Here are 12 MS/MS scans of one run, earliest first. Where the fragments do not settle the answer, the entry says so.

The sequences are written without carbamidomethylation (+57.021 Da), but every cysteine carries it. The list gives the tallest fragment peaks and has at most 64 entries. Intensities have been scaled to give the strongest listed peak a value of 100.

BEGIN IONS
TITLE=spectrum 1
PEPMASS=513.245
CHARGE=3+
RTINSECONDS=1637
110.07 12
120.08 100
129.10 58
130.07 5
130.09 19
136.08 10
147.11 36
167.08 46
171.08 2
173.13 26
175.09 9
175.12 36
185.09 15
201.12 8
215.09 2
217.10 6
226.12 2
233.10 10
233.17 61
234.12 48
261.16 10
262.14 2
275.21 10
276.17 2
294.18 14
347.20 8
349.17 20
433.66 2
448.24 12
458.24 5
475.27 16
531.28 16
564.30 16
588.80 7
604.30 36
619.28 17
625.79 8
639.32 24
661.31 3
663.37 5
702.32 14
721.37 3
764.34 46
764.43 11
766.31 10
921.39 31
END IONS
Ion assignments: y1 (147.11); y2 (262.14); y3 (349.17); y3++ (175.09); y9++ (531.28); y10++ (588.80); y11++ (639.32); y1-H2O (129.10); y1-NH3 (130.09); a2 (233.10)
Best match: EMTDAERDKISDK
Match probability: 0.99
Chemical formula: C61H104N18O26S
Theoretical neutral mass: 1536.7090 Da
Share of listed intensity explained: 24%
Bonds covered: 6 of 12

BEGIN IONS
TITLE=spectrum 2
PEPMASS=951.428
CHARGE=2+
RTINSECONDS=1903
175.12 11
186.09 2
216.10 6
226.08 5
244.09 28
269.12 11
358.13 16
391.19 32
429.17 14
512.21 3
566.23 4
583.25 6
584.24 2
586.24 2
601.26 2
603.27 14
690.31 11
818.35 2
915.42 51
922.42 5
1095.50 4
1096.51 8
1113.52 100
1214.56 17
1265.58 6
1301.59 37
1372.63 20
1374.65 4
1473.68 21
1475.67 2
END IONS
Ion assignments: y1 (175.12); y3 (391.19); y5 (603.27); y6 (690.31); y9 (915.42); y11 (1113.52); y12 (1214.56); y13 (1301.59); y14 (1372.63); y15 (1473.68); b2 (244.09); b3 (358.13); b4 (429.17); b6 (601.26); y5-NH3 (586.24); y11-H2O (1095.50); b2-H2O (226.08); b5-H2O (512.21); b6-H2O (583.25); a2 (216.10); NA internal (186.09)
Best match: NENATASTPTPGASPDSER
Match probability: 0.99
Chemical formula: C75H120N24O34
Theoretical neutral mass: 1900.8399 Da
Share of listed intensity explained: 90%
Bonds covered: 12 of 18

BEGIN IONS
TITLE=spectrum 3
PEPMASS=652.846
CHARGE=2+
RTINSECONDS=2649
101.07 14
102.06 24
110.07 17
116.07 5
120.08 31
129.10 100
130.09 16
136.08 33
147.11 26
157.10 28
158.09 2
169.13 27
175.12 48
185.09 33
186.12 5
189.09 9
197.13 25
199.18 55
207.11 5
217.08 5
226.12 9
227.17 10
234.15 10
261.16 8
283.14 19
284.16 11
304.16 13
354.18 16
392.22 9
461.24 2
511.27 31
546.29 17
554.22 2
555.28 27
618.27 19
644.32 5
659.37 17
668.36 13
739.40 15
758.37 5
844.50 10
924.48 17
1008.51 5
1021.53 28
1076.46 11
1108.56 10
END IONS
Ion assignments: y1 (147.11); y2 (234.15); y4 (392.22); y5 (555.28); y6 (668.36); y7 (739.40); y9 (924.48); y10 (1021.53); y10++ (511.27); y11 (1108.56); b2 (197.13); b3 (284.16); y1-H2O (129.10); y1-NH3 (130.09); a2 (169.13); PGQ internal (283.14); PGQA internal (354.18); immonium Q (101.07); immonium Y (136.08)
Best match: VPSPGQAIYSASK
Match probability: 0.99
Chemical formula: C58H93N15O19
Theoretical neutral mass: 1303.6772 Da
Share of listed intensity explained: 53%
Bonds covered: 9 of 12

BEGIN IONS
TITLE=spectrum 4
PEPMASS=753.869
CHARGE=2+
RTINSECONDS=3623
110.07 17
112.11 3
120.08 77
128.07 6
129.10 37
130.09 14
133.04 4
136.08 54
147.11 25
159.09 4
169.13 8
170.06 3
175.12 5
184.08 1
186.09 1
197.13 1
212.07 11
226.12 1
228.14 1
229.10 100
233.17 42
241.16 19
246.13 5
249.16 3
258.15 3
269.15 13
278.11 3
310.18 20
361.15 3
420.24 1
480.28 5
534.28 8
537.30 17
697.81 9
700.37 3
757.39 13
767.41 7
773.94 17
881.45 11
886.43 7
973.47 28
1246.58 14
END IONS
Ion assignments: y1 (147.11); y2 (310.18); y4 (537.30); y10 (1246.58); y1-H2O (129.10); y1-NH3 (130.09); a2 (233.17); VQ internal (228.14); immonium F (120.08); immonium C(cam) (133.04); immonium Y (136.08)
Best match: LFTGDCYLVQYK
Match probability: 0.90
Chemical formula: C70H103N15O20S
Theoretical neutral mass: 1505.7225 Da
Share of listed intensity explained: 49%
Bonds covered: 4 of 11

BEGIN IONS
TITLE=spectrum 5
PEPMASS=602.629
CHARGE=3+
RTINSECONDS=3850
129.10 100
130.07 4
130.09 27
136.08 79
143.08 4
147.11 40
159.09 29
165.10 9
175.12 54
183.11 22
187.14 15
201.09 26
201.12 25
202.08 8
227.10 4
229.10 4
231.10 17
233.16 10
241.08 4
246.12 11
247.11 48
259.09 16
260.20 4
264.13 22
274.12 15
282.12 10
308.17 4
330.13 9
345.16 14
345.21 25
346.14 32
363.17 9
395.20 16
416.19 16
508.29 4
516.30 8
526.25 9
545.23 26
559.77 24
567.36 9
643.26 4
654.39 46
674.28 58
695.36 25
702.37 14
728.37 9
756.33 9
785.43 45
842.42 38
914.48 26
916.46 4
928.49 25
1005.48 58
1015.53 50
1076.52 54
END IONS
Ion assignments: y1 (147.11); y2 (260.20); y3++ (187.14); y5 (567.36); y6 (654.39); y7 (785.43); y8 (914.48); y9 (1015.53); b3 (363.17); y1-H2O (129.10); y1-NH3 (130.09); b2-H2O (274.12); b3-H2O (345.16); b3-NH3 (346.14); b4-H2O (416.19); b5-H2O (545.23); b6-H2O (674.28); a2 (264.13); AA internal (143.08); VT-H2O internal (183.11); AE internal (201.09); VT internal (201.12); TE internal (231.10); EE-H2O internal (241.08); EE internal (259.09); SGH internal (282.12); GHL internal (308.17); AEE internal (330.13); SGHL internal (395.20); immonium Y (136.08)
Best match: QYAAEEVTEMSGHLLK
Match probability: 0.99
Chemical formula: C78H124N20O27S
Theoretical neutral mass: 1804.8665 Da
Share of listed intensity explained: 62%
Bonds covered: 9 of 15
Apparently also in the isolation window: KAYFMIFER (2+), giving y1 (175.12); y5 (695.36); y6 (842.42); y7 (1005.48); y8 (1076.52)

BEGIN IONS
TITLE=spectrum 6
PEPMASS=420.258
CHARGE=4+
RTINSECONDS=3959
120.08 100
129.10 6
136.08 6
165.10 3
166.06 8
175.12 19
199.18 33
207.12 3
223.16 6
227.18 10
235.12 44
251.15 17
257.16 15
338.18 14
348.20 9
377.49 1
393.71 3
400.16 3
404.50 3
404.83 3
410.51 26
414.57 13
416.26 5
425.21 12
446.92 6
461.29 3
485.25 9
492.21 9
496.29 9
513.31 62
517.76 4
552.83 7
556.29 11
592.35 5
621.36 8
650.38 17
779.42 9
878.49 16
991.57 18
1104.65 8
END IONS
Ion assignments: y1 (175.12); y3 (416.26); y4 (513.31); y4++ (257.16); y5 (650.38); y6 (779.42); y7 (878.49); y8 (991.57); y8++ (496.29); y9 (1104.65); y9++ (552.83); y10++ (621.36); y10+++ (414.57); y11+++ (446.92); b2 (227.18); a2 (199.18); PH-CO internal (207.12); HL-CO internal (223.16); PH internal (235.12); HL internal (251.15); LPH internal (348.20); ILPH internal (461.29)
Best match: IILPHLLVEHPQLR
Match probability: 0.99
Chemical formula: C79H132N22O18
Theoretical neutral mass: 1677.0090 Da
Share of listed intensity explained: 60%
Bonds covered: 11 of 13

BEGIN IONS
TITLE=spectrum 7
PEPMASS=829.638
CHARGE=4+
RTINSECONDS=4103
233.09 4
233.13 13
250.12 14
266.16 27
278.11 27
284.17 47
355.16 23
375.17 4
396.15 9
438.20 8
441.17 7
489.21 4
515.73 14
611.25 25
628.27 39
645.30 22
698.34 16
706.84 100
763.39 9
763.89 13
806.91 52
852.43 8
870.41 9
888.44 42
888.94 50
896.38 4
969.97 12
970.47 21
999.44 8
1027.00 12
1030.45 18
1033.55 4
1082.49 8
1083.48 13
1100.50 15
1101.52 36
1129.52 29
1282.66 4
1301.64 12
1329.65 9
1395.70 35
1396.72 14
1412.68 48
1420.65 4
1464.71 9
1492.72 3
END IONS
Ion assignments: y2 (284.17); y8 (852.43); y12 (1412.68); y12++ (706.84); y13++ (763.39); y14++ (806.91); y15++ (888.44); y16++ (969.97); y17++ (1027.00); b6 (645.30); b8 (870.41); b9 (999.44); b10 (1100.50); y2-H2O (266.16); y12-NH3++ (698.34); b6-NH3 (628.27); b10-H2O (1082.49); b10-NH3 (1083.48); YN-CO internal (250.12); YN internal (278.11); PQE internal (355.16); PYN internal (375.17); YNY internal (441.17); PYNN internal (489.21); y13++ M+1 (763.89); y15++ M+1 (888.94); y16++ M+1 (970.47)
Best match: VGPYNNPQETYNYYSLPFCRPSGNNVHK
Match probability: 0.90
Chemical formula: C148H211N41O45S
Theoretical neutral mass: 3314.5203 Da
Share of listed intensity explained: 72%
Bonds covered: 12 of 27

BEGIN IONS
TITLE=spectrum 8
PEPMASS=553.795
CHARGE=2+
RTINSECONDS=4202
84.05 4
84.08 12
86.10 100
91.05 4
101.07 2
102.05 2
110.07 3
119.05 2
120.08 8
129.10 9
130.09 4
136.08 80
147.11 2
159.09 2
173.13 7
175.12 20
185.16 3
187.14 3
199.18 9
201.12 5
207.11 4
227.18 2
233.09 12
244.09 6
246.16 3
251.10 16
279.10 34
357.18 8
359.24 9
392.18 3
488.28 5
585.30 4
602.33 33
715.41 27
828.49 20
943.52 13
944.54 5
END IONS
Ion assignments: y1 (175.12); y2 (246.16); y3 (359.24); y4 (488.28); y5 (602.33); y6 (715.41); y7 (828.49); y8 (943.52); b2 (279.10); b3 (392.18); y5-NH3 (585.30); a2 (251.10); LL-CO internal (199.18); LL internal (227.18); NE internal (244.09); LNE internal (357.18); immonium E-H2O (84.05); immonium L/I (86.10); immonium E (102.05); immonium Y (136.08)
Best match: YDLLNELAR
Match probability: 0.99
Chemical formula: C49H79N13O16
Theoretical neutral mass: 1105.5768 Da
Share of listed intensity explained: 82%
Bonds covered: 8 of 8

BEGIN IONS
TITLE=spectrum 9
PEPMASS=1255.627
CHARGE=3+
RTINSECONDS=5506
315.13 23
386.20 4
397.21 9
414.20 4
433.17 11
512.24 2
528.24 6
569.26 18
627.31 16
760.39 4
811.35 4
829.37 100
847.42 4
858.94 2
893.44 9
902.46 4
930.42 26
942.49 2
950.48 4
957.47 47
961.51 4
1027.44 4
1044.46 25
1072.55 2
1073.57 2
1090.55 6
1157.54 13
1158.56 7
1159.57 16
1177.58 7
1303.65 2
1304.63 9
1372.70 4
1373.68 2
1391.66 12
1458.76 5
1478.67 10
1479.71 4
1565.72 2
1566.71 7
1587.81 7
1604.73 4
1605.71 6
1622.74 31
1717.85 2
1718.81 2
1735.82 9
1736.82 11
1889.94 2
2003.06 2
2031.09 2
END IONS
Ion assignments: y3 (397.21); y4 (512.24); y5 (569.26); y7 (829.37); y8 (930.42); y9 (1044.46); y10 (1157.54); y11 (1304.63); y12 (1391.66); y13 (1478.67); y14 (1565.72); y15 (1622.74); y16 (1735.82); b3 (315.13); b4 (414.20); b5 (528.24); b6 (627.31); b9 (957.47); b14 (1458.76); b15 (1587.81); b16++ (858.94); b17++ (902.46); y7-H2O (811.35); y9-NH3 (1027.44); y15-H2O (1604.73); y15-NH3 (1605.71); y16-NH3 (1718.81); b17-H2O++ (893.44); b18-NH3++ (950.48); a4 (386.20); PYGD internal (433.17); y16 M+1 (1736.82)
Best match: AQDVNVSSRPPPPIEESLILGSSSFINTPYGDYSK
Match probability: 0.99
Chemical formula: C167H258N42O57
Theoretical neutral mass: 3763.8581 Da
Share of listed intensity explained: 85%
Bonds covered: 22 of 34

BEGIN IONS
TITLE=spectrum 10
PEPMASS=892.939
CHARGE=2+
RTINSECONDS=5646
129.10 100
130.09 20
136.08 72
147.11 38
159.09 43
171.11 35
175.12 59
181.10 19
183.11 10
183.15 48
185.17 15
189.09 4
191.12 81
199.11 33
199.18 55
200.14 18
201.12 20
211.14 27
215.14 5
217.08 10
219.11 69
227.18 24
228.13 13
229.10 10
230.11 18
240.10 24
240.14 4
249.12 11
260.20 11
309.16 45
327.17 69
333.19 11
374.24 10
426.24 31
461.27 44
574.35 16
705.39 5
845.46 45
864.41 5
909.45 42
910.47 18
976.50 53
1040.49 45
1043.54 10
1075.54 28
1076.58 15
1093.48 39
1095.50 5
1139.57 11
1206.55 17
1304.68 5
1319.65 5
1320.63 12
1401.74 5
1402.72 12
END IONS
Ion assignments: y1 (147.11); y2 (260.20); y3 (374.24); y4 (461.27); y5 (574.35); y6 (705.39); y8 (909.45); y9 (1040.49); y10 (1139.57); b2 (219.11); y1-H2O (129.10); y1-NH3 (130.09); y8-CH4SO (845.46); y9-CH4SO (976.50); a2 (191.12); PTQ-H2O internal (309.16); PTQ internal (327.17)
Best match: AFTPTQVMGM[Oxidation]MLSNLK
Match probability: 0.75
Other contenders: AFTPTQVMGMM[Oxidation]LSNLK 0.25
The site of the modification is ambiguous.

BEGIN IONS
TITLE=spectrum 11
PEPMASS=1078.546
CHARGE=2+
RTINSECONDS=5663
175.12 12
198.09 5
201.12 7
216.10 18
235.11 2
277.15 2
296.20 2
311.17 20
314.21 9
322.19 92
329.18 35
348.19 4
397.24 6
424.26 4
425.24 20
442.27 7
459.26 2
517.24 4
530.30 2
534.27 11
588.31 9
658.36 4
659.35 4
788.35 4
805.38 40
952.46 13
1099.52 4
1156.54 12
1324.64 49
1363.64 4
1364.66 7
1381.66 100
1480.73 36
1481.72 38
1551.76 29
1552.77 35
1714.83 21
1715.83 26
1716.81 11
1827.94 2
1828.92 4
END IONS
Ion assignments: y1 (175.12); y2 (322.19); y4 (534.27); y7 (805.38); y8 (952.46); y9 (1099.52); y10 (1156.54); y12 (1324.64); y13 (1381.66); y14 (1480.73); y15 (1551.76); y16 (1714.83); y17 (1827.94); b2 (216.10); b3 (329.18); b4 (442.27); y4-NH3 (517.24); y7-NH3 (788.35); y13-H2O (1363.64); b2-H2O (198.09); b3-H2O (311.17); b4-H2O (424.26); b4-NH3 (425.24); b5-NH3 (588.31); b6-H2O (658.36); SL internal (201.12); YA internal (235.11); LY internal (277.15); SLL-H2O internal (296.20); SLL internal (314.21); LYA internal (348.19); y15 M+1 (1552.77); y16 M+1 (1715.83)
Best match: QSLLYAVGPAGFFPSSPDFR
Match probability: 0.99
Chemical formula: C102H146N24O28
Theoretical neutral mass: 2155.0738 Da
Share of listed intensity explained: 90%
Bonds covered: 14 of 19

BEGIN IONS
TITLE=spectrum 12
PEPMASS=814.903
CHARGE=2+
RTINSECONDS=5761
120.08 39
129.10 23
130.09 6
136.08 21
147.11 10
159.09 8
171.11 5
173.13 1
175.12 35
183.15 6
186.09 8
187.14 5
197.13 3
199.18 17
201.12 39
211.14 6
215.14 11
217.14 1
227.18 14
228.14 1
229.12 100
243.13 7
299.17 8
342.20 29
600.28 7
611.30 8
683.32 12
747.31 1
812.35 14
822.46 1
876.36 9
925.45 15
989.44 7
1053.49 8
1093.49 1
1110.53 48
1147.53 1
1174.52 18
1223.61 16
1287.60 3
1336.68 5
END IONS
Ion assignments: y1 (175.12); y4 (600.28); y5 (747.31); y6 (876.36); y7 (989.44); y9 (1174.52); y10 (1287.60); b2 (229.12); b3 (342.20); y5-CH4SO (683.32); y6-CH4SO (812.35); y7-CH4SO (925.45); y9-CH4SO (1110.53); y10-CH4SO (1223.61); y11-CH4SO (1336.68); a2 (201.12); LG internal (171.11); GQ internal (186.09); LL-CO internal (199.18); EL-CO internal (215.14); LL internal (227.18); EL internal (243.13); LGQ internal (299.17); immonium F (120.08); immonium Y (136.08)
Best match: VELLGQIEM[Oxidation]YFDR
Match probability: 0.99
Chemical formula: C73H113N17O23S
Theoretical neutral mass: 1627.7916 Da
Share of listed intensity explained: 84%
Bonds covered: 8 of 12

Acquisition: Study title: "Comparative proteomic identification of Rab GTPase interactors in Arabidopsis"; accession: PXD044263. Sampled organism(s): Arabidopsis thaliana. Protein cleavage by trypsin. MS/MS acquired on Q Exactive.